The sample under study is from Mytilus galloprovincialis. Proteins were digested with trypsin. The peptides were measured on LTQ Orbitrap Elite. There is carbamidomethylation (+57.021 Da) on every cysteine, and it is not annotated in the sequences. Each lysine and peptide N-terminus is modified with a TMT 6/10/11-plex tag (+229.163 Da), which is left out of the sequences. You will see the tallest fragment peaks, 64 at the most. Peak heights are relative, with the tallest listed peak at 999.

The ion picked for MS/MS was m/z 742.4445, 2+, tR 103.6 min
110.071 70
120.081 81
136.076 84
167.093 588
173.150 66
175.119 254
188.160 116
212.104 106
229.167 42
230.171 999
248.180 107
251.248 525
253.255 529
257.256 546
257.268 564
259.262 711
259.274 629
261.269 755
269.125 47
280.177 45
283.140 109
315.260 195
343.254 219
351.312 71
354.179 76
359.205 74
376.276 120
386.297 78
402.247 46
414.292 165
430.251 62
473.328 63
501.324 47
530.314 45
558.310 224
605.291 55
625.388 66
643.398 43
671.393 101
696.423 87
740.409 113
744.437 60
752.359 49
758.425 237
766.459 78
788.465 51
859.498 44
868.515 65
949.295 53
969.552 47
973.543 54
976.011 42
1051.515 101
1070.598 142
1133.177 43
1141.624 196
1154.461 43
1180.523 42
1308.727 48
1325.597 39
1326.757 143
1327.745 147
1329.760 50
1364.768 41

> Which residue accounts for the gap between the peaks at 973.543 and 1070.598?
The gap amounts to 97.055; the matching residue is proline (P) at residue mass 97.053.

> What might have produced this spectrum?
LAPNAATTLVQR
Reliability: confident, 99%

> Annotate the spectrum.
175.119	y1
230.171	tag ion
315.260	a1
343.254	b1
386.297	a2
402.247	y3
414.292	b2
430.251	y8++
625.388	b4
696.423	b5
788.465	y7
859.498	y8
868.515	b7
969.552	b8
973.543	y9
1070.598	y10
1141.624	y11

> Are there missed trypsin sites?
No.